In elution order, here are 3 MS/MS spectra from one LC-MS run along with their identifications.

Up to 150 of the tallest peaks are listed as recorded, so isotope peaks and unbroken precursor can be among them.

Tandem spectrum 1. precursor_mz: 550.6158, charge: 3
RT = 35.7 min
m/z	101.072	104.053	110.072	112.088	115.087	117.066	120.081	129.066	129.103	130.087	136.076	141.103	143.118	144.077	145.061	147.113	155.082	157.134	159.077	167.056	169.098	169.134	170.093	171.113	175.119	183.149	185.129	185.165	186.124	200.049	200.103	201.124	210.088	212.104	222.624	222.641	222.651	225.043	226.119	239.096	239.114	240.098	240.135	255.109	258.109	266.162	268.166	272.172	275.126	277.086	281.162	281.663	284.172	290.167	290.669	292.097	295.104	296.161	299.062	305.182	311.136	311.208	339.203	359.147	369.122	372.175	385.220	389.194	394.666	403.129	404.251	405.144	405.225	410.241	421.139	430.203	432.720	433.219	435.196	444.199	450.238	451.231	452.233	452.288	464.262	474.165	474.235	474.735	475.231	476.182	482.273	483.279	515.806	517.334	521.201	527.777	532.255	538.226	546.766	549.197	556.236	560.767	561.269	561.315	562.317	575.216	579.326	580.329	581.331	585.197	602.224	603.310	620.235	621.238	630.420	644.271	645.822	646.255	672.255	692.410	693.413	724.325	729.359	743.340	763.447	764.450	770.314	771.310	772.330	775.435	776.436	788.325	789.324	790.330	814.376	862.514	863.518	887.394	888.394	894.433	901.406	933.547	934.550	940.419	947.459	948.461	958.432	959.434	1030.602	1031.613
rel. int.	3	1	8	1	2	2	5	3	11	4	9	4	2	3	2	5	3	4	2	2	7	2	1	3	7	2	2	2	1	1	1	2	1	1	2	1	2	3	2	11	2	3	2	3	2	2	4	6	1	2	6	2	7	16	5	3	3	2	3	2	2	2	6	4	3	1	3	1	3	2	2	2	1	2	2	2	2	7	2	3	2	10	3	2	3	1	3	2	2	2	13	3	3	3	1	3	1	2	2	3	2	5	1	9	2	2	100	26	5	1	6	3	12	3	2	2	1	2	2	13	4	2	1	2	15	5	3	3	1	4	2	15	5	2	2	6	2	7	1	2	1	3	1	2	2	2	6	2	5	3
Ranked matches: {"GSM(+15.99)EQAPAVALPPTHK": "confident"}
Ions assigned: 147.113: y1 +K | 284.172: y2 +H | 385.220: y3 +T | 482.273: y4 +P | 579.326: y5 +P | 290.167: y5²⁺ | 692.410: y6 +L | 763.447: y7 +A | 862.514: y8 +V | 933.547: y9 +A | 1030.602: y10 +P | 515.806: y10²⁺ | 145.061: b2 +GS | 292.097: b3 +M(+15.99) | 421.139: b4 +E | 620.235: b6 +QA | 788.325: b8 +PA | 887.394: b9 +V | 958.432: b10 +A | 129.103: y1-H2O | 130.087: y1-NH3 | 266.162: y2-H2O | 464.262: y4-H2O | 561.315: y5-H2O | 281.162: y5-H2O²⁺ | 403.129: b4-H2O | 556.236: b6-CH4SO | 602.224: b6-H2O | 724.325: b8-CH4SO | 770.314: b8-H2O | 894.433: b10-CH4SO | 940.419: b10-H2O | 117.066: a2 | 141.103: AP-CO internal | 143.118: AV-CO internal | 157.134: AL-CO internal | 169.098: AP internal | 171.113: AV internal | 185.129: AL internal | 200.103: QA internal | 239.114: TH internal | 240.098: EQ-H2O internal | 240.135: APA internal | 258.109: EQ internal | 268.166: PAV internal | 277.086: M(+15.99)E internal | 296.161: PPT internal | 339.203: APAV internal | 405.144: M(+15.99)EQ internal | 433.219: PPTH internal | 452.288: PAVAL internal | 476.182: M(+15.99)EQA internal | 101.072: imm(Q) | 104.053: imm(M) | 110.072: imm(H) | 281.663: y5-H2O²⁺ iso1 | 290.669: y5²⁺ iso1 | 483.279: y4 iso1 | 562.317: y5-H2O iso1 | 580.329: y5 iso1 | 581.331: y5 iso2 | 621.238: b6 iso1 | 693.413: y6 iso1 | 764.450: y7 iso1 | 789.324: b8 iso1 | 790.330: b8 iso2 | 863.518: y8 iso1 | 888.394: b9 iso1 | 934.550: y9 iso1 | 959.434: b10 iso1 | 1031.613: y10 iso1

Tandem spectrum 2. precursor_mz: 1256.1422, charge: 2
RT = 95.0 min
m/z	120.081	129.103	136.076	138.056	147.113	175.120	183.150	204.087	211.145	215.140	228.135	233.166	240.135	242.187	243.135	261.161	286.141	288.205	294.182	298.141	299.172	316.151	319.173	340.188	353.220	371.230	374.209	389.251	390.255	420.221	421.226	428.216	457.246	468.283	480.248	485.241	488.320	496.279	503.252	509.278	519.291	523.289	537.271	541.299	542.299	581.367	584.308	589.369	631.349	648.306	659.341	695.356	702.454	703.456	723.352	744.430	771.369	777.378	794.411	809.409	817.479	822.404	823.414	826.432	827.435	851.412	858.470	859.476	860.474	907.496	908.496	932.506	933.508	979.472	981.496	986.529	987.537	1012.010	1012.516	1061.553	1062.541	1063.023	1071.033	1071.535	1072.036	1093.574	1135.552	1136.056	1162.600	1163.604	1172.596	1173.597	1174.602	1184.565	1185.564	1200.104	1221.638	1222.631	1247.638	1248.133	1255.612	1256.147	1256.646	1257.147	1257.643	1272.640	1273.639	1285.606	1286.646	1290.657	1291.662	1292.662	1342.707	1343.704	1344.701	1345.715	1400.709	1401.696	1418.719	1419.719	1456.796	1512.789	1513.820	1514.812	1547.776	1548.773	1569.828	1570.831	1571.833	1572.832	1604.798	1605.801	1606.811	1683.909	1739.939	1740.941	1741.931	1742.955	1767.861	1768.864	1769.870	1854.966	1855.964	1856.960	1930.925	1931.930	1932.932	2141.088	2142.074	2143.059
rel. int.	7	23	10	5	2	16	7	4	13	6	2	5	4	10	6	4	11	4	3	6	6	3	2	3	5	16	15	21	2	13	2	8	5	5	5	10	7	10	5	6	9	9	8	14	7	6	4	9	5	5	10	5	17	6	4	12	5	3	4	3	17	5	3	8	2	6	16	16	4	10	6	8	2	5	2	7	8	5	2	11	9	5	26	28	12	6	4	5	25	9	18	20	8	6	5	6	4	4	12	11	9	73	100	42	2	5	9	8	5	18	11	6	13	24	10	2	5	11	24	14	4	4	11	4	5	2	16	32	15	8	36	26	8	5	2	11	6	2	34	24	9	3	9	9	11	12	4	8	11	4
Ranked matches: {"IKEPLYYWQQTEDDLTVTIR": "confident"}
Ions assigned: 175.120: y1 +R | 288.205: y2 +I | 389.251: y3 +T | 488.320: y4 +V | 589.369: y5 +T | 702.454: y6 +L | 817.479: y7 +D | 932.506: y8 +D | 1061.553: y9 +E | 1162.600: y10 +T | 1290.657: y11 +Q | 1418.719: y12 +Q | 1604.798: y13 +W | 1767.861: y14 +Y | 1930.925: y15 +Y | 1071.033: y17²⁺ +PL | 1135.552: y18²⁺ +E | 242.187: b2 +IK | 371.230: b3 +E | 468.283: b4 +P | 581.367: b5 +L | 744.430: b6 +Y | 907.496: b7 +Y | 1093.574: b8 +W | 1221.638: b9 +Q | 1272.640: y11-H2O | 1273.639: y11-NH3 | 1400.709: y12-H2O | 1401.696: y12-NH3 | 353.220: b3-H2O | 1247.638: parent-NH3²⁺ | 1256.147: parent²⁺ | 183.150: PL-CO internal | 211.145: PL internal | 215.140: LT internal | 340.188: EPL internal | 374.209: PLY internal | 503.252: EPLY internal | 537.271: PLYY internal | 723.352: PLYYW internal | 851.412: PLYYWQ internal | 136.076: imm(Y) | 390.255: y3 iso1 | 703.456: y6 iso1 | 908.496: b7 iso1 | 933.508: y8 iso1 | 1071.535: y17²⁺ iso1 | 1072.036: y17²⁺ iso2 | 1136.056: y18²⁺ iso1 | 1163.604: y10 iso1 | 1222.631: b9 iso1 | 1248.133: parent-NH3²⁺ iso1 | 1256.646: parent²⁺ iso1 | 1257.147: parent²⁺ iso2 | 1257.643: parent²⁺ iso3 | 1291.662: y11 iso1 | 1292.662: y11 iso2 | 1419.719: y12 iso1 | 1605.801: y13 iso1 | 1606.811: y13 iso2 | 1768.864: y14 iso1 | 1769.870: y14 iso2 | 1931.930: y15 iso1 | 1932.932: y15 iso2
Likely also present: EIINAIDGIGGLGIGEGAPEIVTGSR/2 at m/z 1254.67, with 243.135: b2 | 319.173: y3 | 420.221: y4 | 519.291: y5 | 541.299: b5 | 826.432: b8 | 858.470: y8 | 986.529: y10 | 1172.596: y12 | 1342.707: y14 | 1569.828: y17 | 1739.939: y19 | 1854.966: y20

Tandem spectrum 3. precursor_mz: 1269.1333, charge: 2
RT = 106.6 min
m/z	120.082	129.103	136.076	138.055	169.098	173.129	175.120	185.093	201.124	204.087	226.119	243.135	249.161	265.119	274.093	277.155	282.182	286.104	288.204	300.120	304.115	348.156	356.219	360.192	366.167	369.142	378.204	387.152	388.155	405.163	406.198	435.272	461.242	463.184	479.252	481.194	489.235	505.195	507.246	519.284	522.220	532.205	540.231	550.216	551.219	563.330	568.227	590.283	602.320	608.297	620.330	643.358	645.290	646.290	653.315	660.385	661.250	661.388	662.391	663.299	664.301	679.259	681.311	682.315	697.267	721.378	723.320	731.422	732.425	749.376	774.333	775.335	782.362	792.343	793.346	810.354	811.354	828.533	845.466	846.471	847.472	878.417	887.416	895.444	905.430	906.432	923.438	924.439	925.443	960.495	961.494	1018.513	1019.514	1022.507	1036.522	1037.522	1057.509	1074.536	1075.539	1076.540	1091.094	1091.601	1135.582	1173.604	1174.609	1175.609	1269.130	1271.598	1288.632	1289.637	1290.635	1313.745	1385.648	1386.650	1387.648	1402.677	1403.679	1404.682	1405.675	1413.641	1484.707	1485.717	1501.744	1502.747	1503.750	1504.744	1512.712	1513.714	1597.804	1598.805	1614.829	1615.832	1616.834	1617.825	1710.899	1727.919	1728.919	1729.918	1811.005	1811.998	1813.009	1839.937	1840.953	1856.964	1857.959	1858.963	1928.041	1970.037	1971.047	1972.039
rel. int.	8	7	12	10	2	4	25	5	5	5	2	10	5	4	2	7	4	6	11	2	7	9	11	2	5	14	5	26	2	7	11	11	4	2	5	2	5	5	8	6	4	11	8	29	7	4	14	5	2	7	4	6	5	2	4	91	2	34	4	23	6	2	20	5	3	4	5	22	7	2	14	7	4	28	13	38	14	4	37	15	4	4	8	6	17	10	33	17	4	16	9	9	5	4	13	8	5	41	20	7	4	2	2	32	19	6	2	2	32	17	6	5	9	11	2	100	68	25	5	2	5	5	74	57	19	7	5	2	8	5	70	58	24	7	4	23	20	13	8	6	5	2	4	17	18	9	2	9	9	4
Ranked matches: {"SDTTYLEILVNDVNDNAPQFLR": "confident"}
Ions assigned: 175.120: y1 +R | 288.204: y2 +L | 435.272: y3 +F | 563.330: y4 +Q | 660.385: y5 +P | 731.422: y6 +A | 845.466: y7 +N | 960.495: y8 +D | 1074.536: y9 +N | 1173.604: y10 +V | 1288.632: y11 +D | 1402.677: y12 +N | 1501.744: y13 +V | 1614.829: y14 +L | 1727.919: y15 +I | 1856.964: y16 +E | 1970.037: y17 +L | 304.115: b3 +SDT | 405.163: b4 +T | 568.227: b5 +Y | 681.311: b6 +L | 810.354: b7 +E | 923.438: b8 +I | 1036.522: b9 +L | 1135.582: b10 +V | 643.358: y5-NH3 | 1057.509: y9-NH3 | 1271.598: y11-NH3 | 1385.648: y12-NH3 | 1484.707: y13-NH3 | 1597.804: y14-NH3 | 1710.899: y15-NH3 | 1839.937: y16-NH3 | 286.104: b3-H2O | 387.152: b4-H2O | 550.216: b5-H2O | 663.299: b6-H2O | 792.343: b7-H2O | 905.430: b8-H2O | 1018.513: b9-H2O | 540.231: a5 | 653.315: a6 | 782.362: a7 | 895.444: a8 | 1269.130: parent²⁺ | 169.098: AP internal | 226.119: PQ internal | 243.135: LE internal | 249.161: YL-CO internal | 265.119: TY internal | 277.155: YL internal | 348.156: TTY-H2O internal | 356.219: LEI internal | 360.192: TYL-H2O internal | 366.167: TTY internal | 378.204: TYL internal | 406.198: YLE internal | 479.252: TTYL internal | 481.194: DTTY internal | 507.246: TYLE internal | 519.284: YLEI internal | 120.082: imm(F) | 136.076: imm(Y) | 388.155: b4-H2O iso1 | 551.219: b5-H2O iso1 | 661.388: y5 iso1 | 662.391: y5 iso2 | 664.301: b6-H2O iso1 | 682.315: b6 iso1 | 732.425: y6 iso1 | 793.346: b7-H2O iso1 | 811.354: b7 iso1 | 846.471: y7 iso1 | 847.472: y7 iso2 | 906.432: b8-H2O iso1 | 924.439: b8 iso1 | 925.443: b8 iso2 | 961.494: y8 iso1 | 1019.514: b9-H2O iso1 | 1037.522: b9 iso1 | 1075.539: y9 iso1 | 1076.540: y9 iso2 | 1174.609: y10 iso1 | 1175.609: y10 iso2 | 1289.637: y11 iso1 | 1290.635: y11 iso2 | 1386.650: y12-NH3 iso1 | 1387.648: y12-NH3 iso2 | 1403.679: y12 iso1 | 1404.682: y12 iso2 | 1405.675: y12 iso3 | 1485.717: y13-NH3 iso1 | 1502.747: y13 iso1 | 1503.750: y13 iso2 | 1504.744: y13 iso3 | 1598.805: y14-NH3 iso1 | 1615.832: y14 iso1 | 1616.834: y14 iso2 | 1617.825: y14 iso3 | 1728.919: y15 iso1 | 1729.918: y15 iso2 | 1840.953: y16-NH3 iso1 | 1857.959: y16 iso1 | 1858.963: y16 iso2 | 1971.047: y17 iso1 | 1972.039: y17 iso2

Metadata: In terms of species, the sample is from Homo sapiens. Sample details: material: bladder tissue; method: LC-MS/MS, Q Exactive HF. The protease here was trypsin. For these spectra the fragmentation method was HCD.